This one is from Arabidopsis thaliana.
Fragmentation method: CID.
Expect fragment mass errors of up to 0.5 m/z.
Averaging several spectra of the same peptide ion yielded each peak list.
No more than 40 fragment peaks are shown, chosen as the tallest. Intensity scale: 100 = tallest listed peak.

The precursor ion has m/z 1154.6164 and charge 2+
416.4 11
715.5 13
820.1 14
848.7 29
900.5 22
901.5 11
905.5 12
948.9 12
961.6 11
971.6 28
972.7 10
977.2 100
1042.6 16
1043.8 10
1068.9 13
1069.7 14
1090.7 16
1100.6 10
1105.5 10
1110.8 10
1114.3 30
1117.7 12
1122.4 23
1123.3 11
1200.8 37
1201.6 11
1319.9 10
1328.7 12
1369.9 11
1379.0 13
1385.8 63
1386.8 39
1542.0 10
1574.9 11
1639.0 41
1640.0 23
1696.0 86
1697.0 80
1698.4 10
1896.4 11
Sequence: AVGLASIGPGVGQ(+0.98)GTAAGQAVEGIAR
Chance of being right: 90%
Theoretical neutral mass: 2307.2183 Da; Share of listed intensity explained: 38%; Bond coverage: 9 of 25; Source protein: ATP synthase subunit c, chloroplastic (atpH, P56760); Location: 16-41; Protein's organism: Arabidopsis thaliana; Order not fixed by the main ion series: A1-V2, G3-I7, G8-V11, G12-Q13, G14-T15, G18-Q19, A20-E22, G23-R26
Ions assigned: 416.4 y4, 715.5 y7, 900.5 y9, 971.6 y10, 1042.6 y11, 1200.8 y13, 1386.8 y15, 1697.0 y19, 1069.7 y24^2, 1369.9 y15-NH3, 961.6 b12-H2O, 1090.7 b13-H2O, 1319.9 b16-H2O, 901.5 y9+i, 972.7 y10+i, 1043.8 y11+i, 1201.6 y13+i